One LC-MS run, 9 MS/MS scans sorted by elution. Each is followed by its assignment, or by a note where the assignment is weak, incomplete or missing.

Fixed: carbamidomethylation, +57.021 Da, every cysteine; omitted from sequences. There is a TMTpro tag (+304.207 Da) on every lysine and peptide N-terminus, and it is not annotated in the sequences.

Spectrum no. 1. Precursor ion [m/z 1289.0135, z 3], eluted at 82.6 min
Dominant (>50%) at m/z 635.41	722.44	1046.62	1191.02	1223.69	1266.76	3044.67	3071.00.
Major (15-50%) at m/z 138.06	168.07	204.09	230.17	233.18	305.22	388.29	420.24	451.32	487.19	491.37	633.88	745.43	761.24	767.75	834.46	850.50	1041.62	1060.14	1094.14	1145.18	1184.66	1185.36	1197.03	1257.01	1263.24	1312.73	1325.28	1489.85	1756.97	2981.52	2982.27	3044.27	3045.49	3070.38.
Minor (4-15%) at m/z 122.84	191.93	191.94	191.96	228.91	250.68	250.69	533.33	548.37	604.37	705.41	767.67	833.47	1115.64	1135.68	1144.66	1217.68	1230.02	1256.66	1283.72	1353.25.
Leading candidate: DIATEKPGS[+79.9663]PVKST[+79.9663]PAS[+79.9663]PVQSPSK
Conf.: 65%
Also possible: DIATEKPGS[+79.9663]PVKS[+79.9663]TPAS[+79.9663]PVQSPSK, probability 30%
Positional isomers that this scan does not fully resolve.
Peak identities, taking the likeliest candidate:
ion	m/z
y1	451.32
y3	635.41
y4	722.44
y5	850.50
y7	1046.62
b1	420.24
b2	533.33
b3	604.37
b4	705.41
b5	834.46
b6	1266.76
b6++	633.88
y5-NH3	833.47
y8-H3PO4	1115.64
y10-H3PO4	1283.72
b9-H3PO4	1489.85
b9-H3PO4++	745.43
whole tag	305.22

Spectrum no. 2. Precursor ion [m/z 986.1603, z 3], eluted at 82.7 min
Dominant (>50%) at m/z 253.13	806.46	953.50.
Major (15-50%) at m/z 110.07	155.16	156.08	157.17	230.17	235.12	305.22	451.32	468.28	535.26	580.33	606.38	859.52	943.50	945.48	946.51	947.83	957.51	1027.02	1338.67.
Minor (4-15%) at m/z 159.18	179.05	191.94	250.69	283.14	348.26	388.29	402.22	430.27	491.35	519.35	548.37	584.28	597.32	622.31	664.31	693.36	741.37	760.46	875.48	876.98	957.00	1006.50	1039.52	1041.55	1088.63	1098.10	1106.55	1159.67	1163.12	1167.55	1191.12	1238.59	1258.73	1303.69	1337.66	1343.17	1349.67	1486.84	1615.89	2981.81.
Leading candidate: YEGSIS[+79.9663]DEAVSGKPAIEGPQPH
Conf.: 95%
Peak identities:
ion	m/z
y1	156.08
y2	253.13
y5	535.26
y6	664.31
y9	945.48
b1	468.28
b2	597.32
b4	741.37
b13++	1006.50
y2-H2O	235.12
b8-H3PO4	1167.55
b9-H3PO4	1238.59
b10-H3PO4	1337.66
b13-H3PO4++	957.51
b15-H3PO4++	1041.55
b16-H3PO4++	1098.10
b20-H3PO4++	1303.69
p-H3PO4+++	953.50
internal GPQ	283.14
Imm-H	110.07
whole tag	305.22

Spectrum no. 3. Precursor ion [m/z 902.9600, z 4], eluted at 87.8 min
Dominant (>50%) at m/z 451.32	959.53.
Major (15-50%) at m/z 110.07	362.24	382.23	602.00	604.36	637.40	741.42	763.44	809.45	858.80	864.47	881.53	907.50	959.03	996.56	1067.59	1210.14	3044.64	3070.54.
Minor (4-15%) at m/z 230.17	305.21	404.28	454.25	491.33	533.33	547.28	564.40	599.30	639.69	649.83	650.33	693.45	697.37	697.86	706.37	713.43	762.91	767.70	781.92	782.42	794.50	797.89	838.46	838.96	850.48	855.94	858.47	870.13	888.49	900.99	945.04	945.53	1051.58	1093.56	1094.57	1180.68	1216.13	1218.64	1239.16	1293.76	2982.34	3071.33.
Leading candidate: VEAHPENNRPIIQIPSSTEGEGSGS[+79.9663]WK as its M+1 isotope
Conf.: 85%
Peak identities:
ion	m/z
y1	451.32
y2	637.40
b1	404.28
b2	533.33
b3	604.36
b4	741.42
y4-H3PO4	763.44
y4-H3PO4++	382.23
y5-H3PO4	850.48
y6-H3PO4	907.50
y6-H3PO4++	454.25
y8-H3PO4	1093.56
y8-H3PO4++	547.28
y13-H3PO4++	797.89
a4	713.43
Imm-H	110.07
whole tag	305.21
y8-H3PO4 13C	1094.57

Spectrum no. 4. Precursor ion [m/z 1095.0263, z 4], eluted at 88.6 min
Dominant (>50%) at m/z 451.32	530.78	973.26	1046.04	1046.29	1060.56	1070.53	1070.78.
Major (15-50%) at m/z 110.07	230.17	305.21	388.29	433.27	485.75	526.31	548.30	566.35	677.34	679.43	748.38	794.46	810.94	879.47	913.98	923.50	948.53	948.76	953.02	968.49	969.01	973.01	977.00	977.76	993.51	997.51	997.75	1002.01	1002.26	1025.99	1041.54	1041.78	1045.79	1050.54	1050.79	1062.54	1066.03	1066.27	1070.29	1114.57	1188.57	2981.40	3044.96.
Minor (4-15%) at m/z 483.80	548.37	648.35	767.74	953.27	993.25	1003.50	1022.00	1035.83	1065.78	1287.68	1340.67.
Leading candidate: QDEAPEVDKHS[+79.9663]GS[+79.9663]PENLGESTLNIHEDLDK as its M+1 isotope
Conf.: 90%
Also possible: QDEAPEVDKHS[+79.9663]GS[+79.9663]PEN[+0.9840]LGESTLNIHEDLDK, probability 5%
Deamidation and a 13C precursor both add about 1 Da.
Peak identities, taking the likeliest candidate:
ion	m/z
y1	451.32
y2	566.35
y3	679.43
y4	794.46
y5	923.50
y6	1060.56
y6++	530.78
y8	1287.68
y17++	1114.57
b1	433.27
b2	548.30
b3	677.34
b4	748.38
b8	1188.57
b9++	810.94
b10++	879.47
b11-H3PO4++	913.98
b13-H3PO4++	1025.99
p-H3PO4++++	1070.29
Imm-H	110.07
whole tag	305.21
p-H3PO4++++ 13C	1070.53
p-H3PO4++++ 13C2	1070.78

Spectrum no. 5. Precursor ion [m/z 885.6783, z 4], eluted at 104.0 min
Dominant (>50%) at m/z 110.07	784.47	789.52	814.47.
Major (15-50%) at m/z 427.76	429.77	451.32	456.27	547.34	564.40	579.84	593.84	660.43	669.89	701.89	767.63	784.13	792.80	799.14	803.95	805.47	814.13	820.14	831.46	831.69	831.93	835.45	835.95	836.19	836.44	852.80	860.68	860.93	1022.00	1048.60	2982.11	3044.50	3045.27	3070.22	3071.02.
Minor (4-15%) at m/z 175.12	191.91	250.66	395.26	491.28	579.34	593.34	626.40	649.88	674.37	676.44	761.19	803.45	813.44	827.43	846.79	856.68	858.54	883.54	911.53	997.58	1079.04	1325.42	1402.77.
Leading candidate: LEIHGGPPQNYIS[+79.9663]S[+79.9663]HTSEENVSAGPAILR as its M+2 isotope
Conf.: 15%
Also possible: LEIHGGPPQNYIS[+79.9663]SHTS[+79.9663]EENVSAGPAILR as its M+2 isotope, probability 10%; LEIHGGPPQNYISS[+79.9663]HTS[+79.9663]EENVSAGPAILR as its M+2 isotope, probability 10%; LEIHGGPPQNYISSHT[+79.9663]S[+79.9663]EENVSAGPAILR as its M+2 isotope, probability 10%
Positional isomers that this scan does not fully resolve.
Peak identities, taking the likeliest candidate:
ion	m/z
y1	175.12
y6	626.40
y8	784.47
y9	883.54
y10	997.58
b2	547.34
b3	660.43
b5++	427.76
b6	911.53
b6++	456.27
b10++	674.37
p-H3PO4++++	860.68
Imm-H	110.07
p-H3PO4++++ 13C	860.93

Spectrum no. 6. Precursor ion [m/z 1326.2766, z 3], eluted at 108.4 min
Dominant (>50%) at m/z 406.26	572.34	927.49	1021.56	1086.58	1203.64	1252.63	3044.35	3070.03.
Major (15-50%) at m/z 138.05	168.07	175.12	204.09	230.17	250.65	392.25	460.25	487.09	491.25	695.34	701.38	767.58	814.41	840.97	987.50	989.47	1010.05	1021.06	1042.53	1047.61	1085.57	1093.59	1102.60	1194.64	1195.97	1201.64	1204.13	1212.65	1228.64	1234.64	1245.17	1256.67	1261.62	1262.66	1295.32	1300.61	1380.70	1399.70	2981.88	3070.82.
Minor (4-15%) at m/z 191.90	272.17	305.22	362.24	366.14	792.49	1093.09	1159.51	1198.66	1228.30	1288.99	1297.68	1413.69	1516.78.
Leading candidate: TPS[+79.9663]PPEEPS[+79.9663]PLPS[+79.9663]PTAS[+79.9663]PNHTLAPASPAPVRPR
Conf.: 75%
Also possible: TPS[+79.9663]PPEEPS[+79.9663]PLPS[+79.9663]PT[+79.9663]ASPNHTLAPASPAPVRPR, probability 10%
Positional isomers that this scan does not fully resolve.
Peak identities, taking the likeliest candidate:
ion	m/z
y1	175.12
y2	272.17
y7	792.49
y10	1047.61
y16++	840.97
b1	406.26
y20-H3PO4++	1010.05
b3-H3PO4	572.34
whole tag	305.22

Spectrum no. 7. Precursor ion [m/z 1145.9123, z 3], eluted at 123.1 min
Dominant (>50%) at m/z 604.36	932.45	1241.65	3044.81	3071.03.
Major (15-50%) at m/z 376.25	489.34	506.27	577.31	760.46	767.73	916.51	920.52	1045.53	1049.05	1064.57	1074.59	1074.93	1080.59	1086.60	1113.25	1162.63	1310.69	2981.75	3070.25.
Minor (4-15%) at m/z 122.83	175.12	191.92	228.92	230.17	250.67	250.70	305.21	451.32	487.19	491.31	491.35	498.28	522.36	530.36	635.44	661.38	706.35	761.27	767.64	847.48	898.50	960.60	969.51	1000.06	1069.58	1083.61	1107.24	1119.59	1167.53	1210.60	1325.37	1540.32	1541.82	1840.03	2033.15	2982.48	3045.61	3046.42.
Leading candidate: ALN[+0.9840]GVS[+79.9663]SPVSSNPKS[+79.9663]PVLPEEAPFSR
Conf.: 90%
Peak identities:
ion	m/z
y1	175.12
y4	506.27
y5	577.31
y6	706.35
y8	932.45
y9	1045.53
y11	1241.65
y14++	969.51
b1	376.25
b2	489.34
b3	604.36
b4	661.38
b5	760.46
b9	1210.60
y14-H3PO4	1840.03
y14-H3PO4++	920.52
y17-H3PO4++	1064.57
y19-H3PO4++	1162.63
b7-H3PO4	916.51
b15-H3PO4++	1049.05
p-H3PO4+++	1113.25
internal PK	530.36
whole tag	305.21

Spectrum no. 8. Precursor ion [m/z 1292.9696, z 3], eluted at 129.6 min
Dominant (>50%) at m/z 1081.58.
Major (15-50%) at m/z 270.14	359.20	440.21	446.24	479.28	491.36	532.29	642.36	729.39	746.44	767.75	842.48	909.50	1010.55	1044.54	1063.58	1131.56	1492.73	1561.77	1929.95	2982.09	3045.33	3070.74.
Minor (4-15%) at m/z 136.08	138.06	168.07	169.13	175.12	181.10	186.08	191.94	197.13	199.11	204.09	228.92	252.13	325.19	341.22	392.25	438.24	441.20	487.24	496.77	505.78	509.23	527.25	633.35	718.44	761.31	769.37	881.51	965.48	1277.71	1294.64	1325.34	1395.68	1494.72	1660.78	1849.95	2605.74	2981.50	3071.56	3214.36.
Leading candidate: SSPGLYTAPVQDSLQ[+0.9840]PTAVS[+79.9663]PTYSSDISPVSPSR
Conf.: 40%
Also possible: SSPGLYTAPVQDSLQPTAVS[+79.9663]PTYSSDISPVSPSR as its M+1 isotope, probability 30%; SSPGLYTAPVQ[+0.9840]DSLQPTAVS[+79.9663]PTYSSDISPVSPSR, probability 20%
Deamidation and a 13C precursor both add about 1 Da.
Peak identities, taking the likeliest candidate:
ion	m/z
y1	175.12
y3	359.20
y4	446.24
y6	642.36
y7	729.39
y8	842.48
y10	1044.54
y11	1131.56
y13	1395.68
y14	1492.73
b1	392.25
b2	479.28
b4	633.35
b5	746.44
b6	909.50
b7	1010.55
b8	1081.58
b10	1277.71
b15	1849.95
y19-H3PO4++	965.48
b8-H2O	1063.58
a5	718.44
a6	881.51
internal PV-CO	169.13
internal PT-H2O	181.10
internal PV	197.13
internal PT	199.11
internal TAP-H2O	252.13
internal TAP	270.14
internal PVQ	325.19
internal PVQD	440.21
internal PVQDS	527.25
Imm-Y	136.08

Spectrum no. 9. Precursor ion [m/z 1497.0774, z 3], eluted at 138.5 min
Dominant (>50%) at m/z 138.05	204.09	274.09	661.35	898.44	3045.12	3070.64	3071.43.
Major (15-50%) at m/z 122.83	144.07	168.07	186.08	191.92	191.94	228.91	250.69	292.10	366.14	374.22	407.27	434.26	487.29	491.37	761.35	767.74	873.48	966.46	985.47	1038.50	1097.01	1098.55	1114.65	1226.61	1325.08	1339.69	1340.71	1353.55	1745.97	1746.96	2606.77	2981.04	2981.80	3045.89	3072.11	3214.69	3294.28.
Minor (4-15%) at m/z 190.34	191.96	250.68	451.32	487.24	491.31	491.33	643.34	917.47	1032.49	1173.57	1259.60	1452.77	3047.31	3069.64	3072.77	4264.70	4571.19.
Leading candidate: EASS[+79.9663]PPTHIQLQEEMEPVEGPAPPVLIQLSPPNTDAGAR as its M+2 isotope
Conf.: 70%
Also possible: EAS[+79.9663]SPPTHIQLQEEMEPVEGPAPPVLIQLSPPNTDAGAR as its M+2 isotope, probability 20%
Positional isomers that this scan does not fully resolve.
Peak identities, taking the likeliest candidate:
ion	m/z
y4	374.22
y9	898.44
y10	985.47
y11	1098.55
y12	1226.61
y13	1339.69
y14	1452.77
y17	1745.97
y17++	873.48
b1	434.26
b14++	966.46
b2-H2O	487.29
b4-H3PO4	661.35
b14-H3PO4++	917.47
internal PPVL	407.27
y17 13C	1746.96

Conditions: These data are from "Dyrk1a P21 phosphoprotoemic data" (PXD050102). The biological material was derived from Mus musculus. The sample: material: whole brain; time: postnatal day 21; extract: phosphopeptide immunoaffinity enrichment. Proteins were cut into peptides with trypsin. Instrument and fragmentation method: Orbitrap Fusion, HCD.